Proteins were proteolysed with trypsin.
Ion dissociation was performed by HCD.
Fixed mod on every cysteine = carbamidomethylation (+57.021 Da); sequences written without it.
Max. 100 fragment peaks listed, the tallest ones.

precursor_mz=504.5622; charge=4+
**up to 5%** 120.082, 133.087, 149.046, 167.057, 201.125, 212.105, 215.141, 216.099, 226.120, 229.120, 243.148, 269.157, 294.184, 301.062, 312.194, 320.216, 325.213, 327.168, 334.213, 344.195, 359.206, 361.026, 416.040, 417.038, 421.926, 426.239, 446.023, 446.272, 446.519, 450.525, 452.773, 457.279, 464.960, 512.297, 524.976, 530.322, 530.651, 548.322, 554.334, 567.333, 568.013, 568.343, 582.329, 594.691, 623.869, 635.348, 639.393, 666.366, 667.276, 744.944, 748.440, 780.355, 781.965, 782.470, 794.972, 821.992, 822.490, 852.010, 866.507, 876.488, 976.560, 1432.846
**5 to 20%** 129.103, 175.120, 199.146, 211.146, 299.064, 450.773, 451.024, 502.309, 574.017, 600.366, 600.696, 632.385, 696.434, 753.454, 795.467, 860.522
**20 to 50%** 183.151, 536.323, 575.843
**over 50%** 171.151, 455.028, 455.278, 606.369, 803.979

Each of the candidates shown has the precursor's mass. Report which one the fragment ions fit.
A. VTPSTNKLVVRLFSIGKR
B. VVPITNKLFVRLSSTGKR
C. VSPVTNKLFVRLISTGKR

Answer: B

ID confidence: almost certain
What each peak is: y16(3+) = 606.369, a2 = 171.151, y16(4+) = 455.028, y16(4+) isotope = 455.278, y14(2+) = 803.979, int(PI-CO) = 183.151, y10(2+) = 575.843, y14(3+) = 536.323, b2 = 199.146, y11(2+) = 632.385, y15(3+) = 574.017, int(PI) = 211.146, y1 = 175.120, y13(2+) = 753.454, y15(2+) = 860.522, y12(2+) = 696.434, y14-NH3(2+) = 795.467, y9(2+) = 502.309, int(PITNK) = 554.334, y11(3+) = 421.926, int(PIT) = 312.194, int(LS) = 201.125, F immonium = 120.082, y17(3+) = 639.393, int(ITNK) = 457.279, y7 = 748.440, int(PITN) = 426.239, y14-H2O(2+) = 794.972, y8(2+) = 452.773, int(PIT-H2O) = 294.184, y15-NH3(2+) = 852.010, y6 = 635.348, int(TN) = 216.099, y5 = 548.322, int(TNK) = 344.195, y10-NH3(2+) = 567.333, int(IT) = 215.141, y11-NH3(2+) = 623.869, int(NK) = 243.148, y13-NH3(2+) = 744.944